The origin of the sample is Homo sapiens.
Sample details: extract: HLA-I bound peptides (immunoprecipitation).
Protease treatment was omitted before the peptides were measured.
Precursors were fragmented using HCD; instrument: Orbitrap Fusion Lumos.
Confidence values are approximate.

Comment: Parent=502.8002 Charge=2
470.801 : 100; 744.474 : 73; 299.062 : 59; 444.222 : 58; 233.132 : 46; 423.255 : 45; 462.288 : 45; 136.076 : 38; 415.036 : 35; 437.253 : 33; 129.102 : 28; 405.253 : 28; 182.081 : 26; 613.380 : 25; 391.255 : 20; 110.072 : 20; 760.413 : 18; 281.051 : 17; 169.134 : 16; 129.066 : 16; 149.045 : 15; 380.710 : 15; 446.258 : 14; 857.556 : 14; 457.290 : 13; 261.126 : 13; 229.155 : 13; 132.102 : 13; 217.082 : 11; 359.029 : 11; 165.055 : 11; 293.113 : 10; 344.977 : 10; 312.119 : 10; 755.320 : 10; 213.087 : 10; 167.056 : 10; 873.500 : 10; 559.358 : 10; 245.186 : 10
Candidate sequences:
1. M(ox)LGKRSAIL: 0.99
Modifications: oxidation on M1 | Bond coverage: 5 of 8 | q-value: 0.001 | From protein: Allograft inflammatory factor 1 (AIF1, P55008) | Precursor neutral mass: 1003.586 Da | Order not fixed by the main ion series: G3-K4, R5-A7
Annotation: y1 132.10 | a2 233.13 | y2 245.19 | b2 261.13 | b7(2+) 380.71 | b8(2+) 437.25 | p-64(2+) 470.80 | y5 559.36 | y7 744.47 | b7 760.41 | y8 857.56 | b8 873.50